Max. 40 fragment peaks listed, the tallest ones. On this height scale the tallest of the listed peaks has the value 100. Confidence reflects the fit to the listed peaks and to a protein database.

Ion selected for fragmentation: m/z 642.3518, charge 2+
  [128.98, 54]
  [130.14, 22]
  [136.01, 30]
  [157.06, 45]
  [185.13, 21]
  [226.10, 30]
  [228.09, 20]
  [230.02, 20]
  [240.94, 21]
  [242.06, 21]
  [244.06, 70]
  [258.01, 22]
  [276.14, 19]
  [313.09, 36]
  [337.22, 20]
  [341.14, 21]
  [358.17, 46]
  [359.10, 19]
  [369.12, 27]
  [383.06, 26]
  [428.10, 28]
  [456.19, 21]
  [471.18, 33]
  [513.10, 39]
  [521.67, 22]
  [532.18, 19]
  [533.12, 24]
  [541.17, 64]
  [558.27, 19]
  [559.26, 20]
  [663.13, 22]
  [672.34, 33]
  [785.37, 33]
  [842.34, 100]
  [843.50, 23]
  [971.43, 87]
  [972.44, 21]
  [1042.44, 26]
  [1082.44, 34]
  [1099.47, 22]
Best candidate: ALQEGLNSINPK (high, 99%)
PTMs: none; Formula: C55H94N16O19; Theoretical neutral mass: 1282.6881 Da; Error: +0.7 ppm; Intensity explained: 62%; Backbone bonds with an ion: 9 of 11; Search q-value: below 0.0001; From protein: Carboxymuconolactone decarboxylase (Tery_5022, Q10UZ0); Location: 12-23; Organism: Trichodesmium erythraeum; Residues the ladder does not order: A1-L2, P11-K12
Fragment annotation:
128.98 y1-H2O
157.06 a2
185.13 b2
226.10 y2-H2O
244.06 y2
313.09 b3
341.14 y3-NH3
358.17 y3
471.18 y4
541.17 y5-NH3 or y10-H2O++
558.27 y5
672.34 y6
785.37 y7
842.34 y8
843.50 y8 iso1
971.43 y9
972.44 y9 iso1
1082.44 y10-NH3
1099.47 y10

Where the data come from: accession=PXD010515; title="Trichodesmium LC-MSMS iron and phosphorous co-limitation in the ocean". Sample origin: Trichodesmium erythraeum IMS101. Sample conditions: strain: IMS101. The digestion used trypsin. The instrument was Orbitrap Fusion. MS2 resolution: low (0.5 m/z tolerance).